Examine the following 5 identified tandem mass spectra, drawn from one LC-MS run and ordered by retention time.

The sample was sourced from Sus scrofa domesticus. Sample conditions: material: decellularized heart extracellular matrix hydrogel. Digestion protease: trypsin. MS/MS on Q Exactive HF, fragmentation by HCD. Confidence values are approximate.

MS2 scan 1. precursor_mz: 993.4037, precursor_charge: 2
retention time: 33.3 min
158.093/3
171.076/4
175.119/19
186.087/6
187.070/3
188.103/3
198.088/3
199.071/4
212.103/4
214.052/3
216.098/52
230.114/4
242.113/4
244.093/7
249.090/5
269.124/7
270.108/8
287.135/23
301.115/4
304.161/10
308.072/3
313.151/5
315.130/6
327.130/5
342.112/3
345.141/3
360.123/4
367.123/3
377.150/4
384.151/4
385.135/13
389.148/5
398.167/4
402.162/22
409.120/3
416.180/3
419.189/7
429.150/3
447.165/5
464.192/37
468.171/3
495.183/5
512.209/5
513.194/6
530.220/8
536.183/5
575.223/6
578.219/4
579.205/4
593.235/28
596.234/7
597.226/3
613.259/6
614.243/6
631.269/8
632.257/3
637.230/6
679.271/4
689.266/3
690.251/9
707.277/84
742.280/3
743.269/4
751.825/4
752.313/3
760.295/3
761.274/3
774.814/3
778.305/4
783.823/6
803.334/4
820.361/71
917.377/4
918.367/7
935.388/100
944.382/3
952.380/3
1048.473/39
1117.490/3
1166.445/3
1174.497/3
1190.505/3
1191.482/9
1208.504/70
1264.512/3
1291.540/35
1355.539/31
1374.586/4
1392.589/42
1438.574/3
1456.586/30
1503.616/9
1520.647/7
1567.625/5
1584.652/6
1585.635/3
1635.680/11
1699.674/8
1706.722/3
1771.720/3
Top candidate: TNADQTM[+15.9949]C[+57.0215]LDINEC[+57.0215]ER
How sure: 99%
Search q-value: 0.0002
What each peak is: 158.093: y1-NH3, 175.119: y1, 186.087: int(NA), 187.070: int(AD), 188.103: a2, 198.088: b2-H2O, 199.071: b2-NH3, 212.103: int(QT-H2O), 216.098: b2, 230.114: int(QT), 244.093: int(DQ), 249.090: int(TM[+15.9949]), 269.124: b3-H2O, 270.108: b3-NH3, 287.135: b3, 301.115: int(NAD), 304.161: y2, 308.072: int(M[+15.9949]C[+57.0215]), 315.130: int(ADQ), 327.130: int(DQT-H2O), 345.141: int(DQT), 377.150: int(QTM[+15.9949]), 384.151: b4-H2O, 385.135: b4-NH3, 389.148: int(C[+57.0215]LD), 402.162: b4, 409.120: int(TM[+15.9949]C[+57.0215]), 416.180: int(ADQT), 447.165: y3-NH3, 464.192: y3, 512.209: b5-H2O, 513.194: b5-NH3, 530.220: b5, 536.183: int(M[+15.9949]C[+57.0215]LD), 575.223: y4-H2O, 593.235: y4, 613.259: b6-H2O, 614.243: b6-NH3, 631.269: b6, 689.266: y5-H2O, 690.251: y5-NH3, 707.277: y5, 760.295: b7-H2O, 761.274: b7-NH3, 778.305: b7, 783.823: y12-H2O^2, 803.334: y6-NH3, 820.361: y6, 917.377: y7-H2O, 918.367: y7-NH3, 935.388: y7, 1048.473: y8, 1166.445: b10, 1191.482: y9-NH3, 1208.504: y9, 1291.540: y10-CH4SO, 1355.539: y10, 1392.589: y11-CH4SO, 1438.574: y11-H2O, 1456.586: y11, 1520.647: y12-CH4SO, 1567.625: y12-NH3, 1584.652: y12, 1635.680: y13-CH4SO, 1699.674: y13, 1706.722: y14-CH4SO

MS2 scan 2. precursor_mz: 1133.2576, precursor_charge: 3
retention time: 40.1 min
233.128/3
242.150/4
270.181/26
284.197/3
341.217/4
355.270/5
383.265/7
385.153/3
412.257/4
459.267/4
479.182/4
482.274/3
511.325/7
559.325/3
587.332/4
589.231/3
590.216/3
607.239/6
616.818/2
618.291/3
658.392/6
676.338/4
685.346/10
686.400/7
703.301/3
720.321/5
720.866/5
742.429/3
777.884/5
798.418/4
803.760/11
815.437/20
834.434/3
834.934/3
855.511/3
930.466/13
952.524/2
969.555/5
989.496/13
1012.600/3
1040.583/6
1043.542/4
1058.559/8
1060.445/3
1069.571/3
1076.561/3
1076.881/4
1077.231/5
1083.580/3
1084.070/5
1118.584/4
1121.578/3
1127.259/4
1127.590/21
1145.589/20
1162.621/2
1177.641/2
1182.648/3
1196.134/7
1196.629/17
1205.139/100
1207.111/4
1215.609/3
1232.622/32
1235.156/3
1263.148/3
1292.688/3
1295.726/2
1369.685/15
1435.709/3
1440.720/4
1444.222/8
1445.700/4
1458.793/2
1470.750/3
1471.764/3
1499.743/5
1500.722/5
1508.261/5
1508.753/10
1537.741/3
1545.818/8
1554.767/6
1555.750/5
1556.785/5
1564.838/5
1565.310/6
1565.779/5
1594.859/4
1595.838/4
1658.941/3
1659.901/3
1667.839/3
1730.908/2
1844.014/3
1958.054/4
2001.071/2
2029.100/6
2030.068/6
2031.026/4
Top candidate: VAVIQFSEDPRVEFLLNAHSSKDEVQNAVR
How sure: 99%
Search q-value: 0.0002
What each peak is: 242.150: int(IQ), 270.181: b3, 284.197: int(AVI), 341.217: int(VIQ), 355.270: a4, 383.265: b4, 412.257: int(AVIQ), 459.267: y4, 479.182: int(FSED), 482.274: int(PRVE), 511.325: b5, 587.332: y5, 616.818: y11^2, 658.392: b6, 676.338: y12-H2O^2, 685.346: y12^2, 686.400: y6, 720.866: y13^2, 742.429: int(PRVEFL), 777.884: y14^2, 798.418: y7-NH3, 815.437: y7, 834.434: y15^2, 834.934: y15^2 M+1, 930.466: y8, 989.496: b9, 1058.559: y9, 1069.571: y19-H2O^2, 1076.561: y28^3, 1083.580: b19^2, 1118.584: b20-NH3^2, 1127.259: prec-H2O^3, 1127.590: prec-NH3^3, 1145.589: y10, 1196.134: y21-H2O^2, 1196.629: y21-NH3^2, 1205.139: y21^2, 1215.609: y11-NH3, 1232.622: y11, 1369.685: y12, 1435.709: y25-NH3^2, 1440.720: y13, 1444.222: y25^2, 1470.750: b13, 1471.764: b13 M+1, 1499.743: y26-NH3^2, 1508.261: y26^2, 1508.753: y26^2 M+1, 1537.741: y14-NH3, 1554.767: y14, 1667.839: y15, 1730.908: b15, 1844.014: b16, 1958.054: b17, 2029.100: b18

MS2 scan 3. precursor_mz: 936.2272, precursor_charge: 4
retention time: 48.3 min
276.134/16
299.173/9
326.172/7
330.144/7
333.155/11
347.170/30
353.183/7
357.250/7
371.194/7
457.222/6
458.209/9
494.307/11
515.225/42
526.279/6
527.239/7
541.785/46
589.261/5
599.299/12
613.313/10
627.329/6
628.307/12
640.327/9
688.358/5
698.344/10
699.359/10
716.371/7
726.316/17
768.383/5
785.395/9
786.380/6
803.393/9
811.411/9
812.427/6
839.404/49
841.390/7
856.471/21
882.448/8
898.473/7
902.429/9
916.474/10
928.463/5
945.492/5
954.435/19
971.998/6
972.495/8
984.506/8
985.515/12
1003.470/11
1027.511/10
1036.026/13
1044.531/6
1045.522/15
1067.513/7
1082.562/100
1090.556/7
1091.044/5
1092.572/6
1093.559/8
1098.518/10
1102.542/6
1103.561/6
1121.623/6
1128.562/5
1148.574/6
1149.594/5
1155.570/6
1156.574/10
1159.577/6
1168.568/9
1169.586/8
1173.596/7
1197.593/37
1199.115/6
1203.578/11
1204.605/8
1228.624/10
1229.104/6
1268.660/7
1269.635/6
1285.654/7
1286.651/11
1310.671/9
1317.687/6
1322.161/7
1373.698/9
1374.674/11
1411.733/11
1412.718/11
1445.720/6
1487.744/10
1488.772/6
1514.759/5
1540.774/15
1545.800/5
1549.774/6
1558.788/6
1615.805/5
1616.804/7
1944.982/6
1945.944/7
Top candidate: QAFQGLASLEQLYLHFNQIETLDPESFQHLPK
How sure: 99%
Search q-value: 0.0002
What each peak is: 276.134: int(FQ), 299.173: int(QGL), 326.172: int(LDP), 330.144: b3-NH3, 333.155: int(FQG), 347.170: b3, 353.183: int(LEQ-H2O), 357.250: y3, 371.194: int(LEQ), 457.222: b4-H2O, 458.209: b4-NH3, 494.307: y4, 515.225: b5-NH3, 526.279: int(FQHL), 527.239: int(HFNQ), 541.785: y9^2, 589.261: int(PESFQ), 599.299: y10^2, 627.329: b6-H2O, 628.307: b6-NH3, 699.359: b7-NH3, 716.371: b7, 726.316: int(PESFQH), 785.395: b8-H2O, 786.380: b8-NH3, 803.393: b8, 856.471: y7, 882.448: y15-H2O^2, 898.473: b9-H2O, 916.474: b9, 971.998: b17-H2O^2, 972.495: b17-NH3^2, 985.515: y8, 1027.511: b10-H2O, 1036.026: b18-H2O^2, 1045.522: b10, 1082.562: y9, 1090.556: y18^2, 1092.572: b19-H2O^2, 1155.570: b11-H2O, 1156.574: b11-NH3, 1173.596: b11, 1197.593: y10, 1228.624: y20^2, 1268.660: b12-H2O, 1269.635: b12-NH3, 1286.651: b12, 1310.671: y11, 1322.161: b23-NH3^2, 1411.733: y12, 1540.774: y13, 1545.800: b14-NH3, 1615.805: b28-H2O^2

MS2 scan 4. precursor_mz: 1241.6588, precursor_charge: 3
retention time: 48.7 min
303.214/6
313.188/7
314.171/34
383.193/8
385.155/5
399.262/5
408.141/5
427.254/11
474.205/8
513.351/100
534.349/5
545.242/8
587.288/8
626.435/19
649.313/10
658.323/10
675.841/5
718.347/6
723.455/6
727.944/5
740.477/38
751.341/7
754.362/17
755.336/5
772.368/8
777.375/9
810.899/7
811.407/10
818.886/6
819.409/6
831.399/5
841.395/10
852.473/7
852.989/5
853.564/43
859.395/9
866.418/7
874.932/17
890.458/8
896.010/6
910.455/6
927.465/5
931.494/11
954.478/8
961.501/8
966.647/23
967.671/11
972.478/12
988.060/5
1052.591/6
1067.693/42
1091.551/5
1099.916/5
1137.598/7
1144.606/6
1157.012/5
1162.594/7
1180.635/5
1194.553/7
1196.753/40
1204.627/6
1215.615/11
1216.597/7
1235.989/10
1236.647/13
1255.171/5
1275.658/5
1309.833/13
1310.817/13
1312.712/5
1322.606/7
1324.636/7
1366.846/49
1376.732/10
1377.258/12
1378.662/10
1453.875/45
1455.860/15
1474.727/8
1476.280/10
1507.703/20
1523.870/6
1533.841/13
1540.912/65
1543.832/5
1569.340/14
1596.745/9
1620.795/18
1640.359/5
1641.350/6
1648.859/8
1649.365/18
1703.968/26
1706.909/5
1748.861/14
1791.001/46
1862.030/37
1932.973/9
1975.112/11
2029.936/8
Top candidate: IAELC[+57.0215]ANSIKDYELQLASYSSGLETLLNIPIKR
How sure: 99%
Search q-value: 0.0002
What each peak is: 303.214: y2, 313.188: int(QLA), 314.171: b3, 399.262: a4, 408.141: int(DYE), 427.254: b4, 474.205: int(AELC[+57.0215]), 513.351: y4, 534.349: y9^2, 587.288: b5, 626.435: y5, 658.323: b6, 723.455: y6-NH3, 740.477: y6, 754.362: b13^2, 755.336: b7-NH3, 772.368: b7, 810.899: b14^2, 811.407: b14^2 M+1, 831.399: a8, 841.395: b8-H2O, 852.473: y15^2, 853.564: y7, 859.395: b8, 866.418: b15-NH3^2, 874.932: b15^2, 896.010: y16^2, 954.478: b9-H2O, 966.647: y8, 972.478: b9, 988.060: y18^2, 1067.693: y9, 1196.753: y10, 1215.615: b11, 1235.989: prec-NH3^3, 1309.833: y11, 1366.846: y12, 1378.662: b12, 1453.875: y13, 1507.703: b13, 1523.870: y14-NH3, 1540.912: y14, 1620.795: b14, 1640.359: y29-NH3^2, 1648.859: y29^2, 1649.365: y29^2 M+1, 1703.968: y15, 1748.861: b15, 1791.001: y16, 1862.030: y17, 1932.973: b17, 1975.112: y18

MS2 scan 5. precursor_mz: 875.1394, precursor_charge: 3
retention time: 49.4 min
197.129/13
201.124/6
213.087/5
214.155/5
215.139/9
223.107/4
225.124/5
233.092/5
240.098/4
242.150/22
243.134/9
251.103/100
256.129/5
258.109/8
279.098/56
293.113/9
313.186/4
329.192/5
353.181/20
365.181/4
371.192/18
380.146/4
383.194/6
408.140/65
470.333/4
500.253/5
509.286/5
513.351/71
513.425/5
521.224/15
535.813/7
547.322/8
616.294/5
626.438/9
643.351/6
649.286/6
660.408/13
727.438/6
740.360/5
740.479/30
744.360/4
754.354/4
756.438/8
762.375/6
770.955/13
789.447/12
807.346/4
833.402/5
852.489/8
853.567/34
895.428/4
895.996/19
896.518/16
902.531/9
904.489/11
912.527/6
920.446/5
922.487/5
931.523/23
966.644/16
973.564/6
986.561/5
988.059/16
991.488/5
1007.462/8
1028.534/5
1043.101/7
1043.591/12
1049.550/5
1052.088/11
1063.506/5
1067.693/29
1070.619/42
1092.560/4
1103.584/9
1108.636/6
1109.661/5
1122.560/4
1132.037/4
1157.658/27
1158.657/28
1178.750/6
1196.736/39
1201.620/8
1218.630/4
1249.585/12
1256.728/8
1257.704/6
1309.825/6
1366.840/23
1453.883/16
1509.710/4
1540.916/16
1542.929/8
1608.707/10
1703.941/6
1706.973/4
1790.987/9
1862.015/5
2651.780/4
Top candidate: DYELQLASYSSGLETLLNIPIKR
How sure: 99%
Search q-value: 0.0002
What each peak is: 197.129: int(TL-H2O), 214.155: int(LQ-CO), 215.139: int(TL), 225.124: int(EL-H2O), 242.150: int(LQ), 243.134: int(EL), 251.103: a2, 279.098: b2, 293.113: int(YE), 313.186: int(QLA), 353.181: int(ELQ-H2O), 371.192: int(ELQ), 380.146: a3, 408.140: b3, 513.351: y4, 521.224: b4, 626.438: y5, 649.286: b5, 727.438: y13^2, 740.479: y6, 744.360: b6-H2O, 762.375: b6, 770.955: y14^2, 833.402: b7, 852.489: y15^2, 853.567: y7, 895.996: y16^2, 920.446: b8, 931.523: y17^2, 966.644: y8, 988.059: y18^2, 1043.101: y19-H2O^2, 1043.591: y19-NH3^2, 1052.088: y19^2, 1067.693: y9, 1108.636: y20^2, 1196.736: y10, 1309.825: y11, 1366.840: y12, 1453.883: y13, 1540.916: y14, 1703.941: y15, 1790.987: y16, 1862.015: y17